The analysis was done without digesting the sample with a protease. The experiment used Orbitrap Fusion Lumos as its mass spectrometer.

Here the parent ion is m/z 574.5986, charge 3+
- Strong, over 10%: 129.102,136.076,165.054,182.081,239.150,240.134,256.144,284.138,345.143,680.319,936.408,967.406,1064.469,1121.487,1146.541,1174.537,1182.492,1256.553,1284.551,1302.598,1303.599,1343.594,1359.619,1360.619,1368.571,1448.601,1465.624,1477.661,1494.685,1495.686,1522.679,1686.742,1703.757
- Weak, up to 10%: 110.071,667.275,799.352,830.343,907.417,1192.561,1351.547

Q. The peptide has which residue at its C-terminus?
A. Residue: tyrosine (Y).

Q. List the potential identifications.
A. QKPWSQHYHQGYY (0.99)

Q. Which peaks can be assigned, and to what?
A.
m/z 182.081: y1
m/z 345.143: y2
m/z 667.275: y5
m/z 830.343: y6
m/z 967.406: y7
m/z 1182.492: y9
m/z 1368.571: y10
m/z 1465.624: y11
m/z 1192.561: b9
m/z 1351.547: y10-NH3
m/z 1448.601: y11-NH3
m/z 239.150: b2-H2O
m/z 240.134: b2-NH3
m/z 1302.598: b10-H2O
m/z 1303.599: b10-NH3
m/z 1359.619: b11-H2O
m/z 1360.619: b11-NH3
m/z 680.319: b11-H2O²⁺
m/z 1522.679: b12-H2O
m/z 256.144: internal-PW-CO
m/z 284.138: internal-PW
m/z 799.352: internal-PWSQHY
m/z 110.071: imm(H)
m/z 136.076: imm(Y)

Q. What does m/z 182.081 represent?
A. The ion y1 gives the peak at m/z 182.081; it corresponds to the last residue (Y), charge 1+.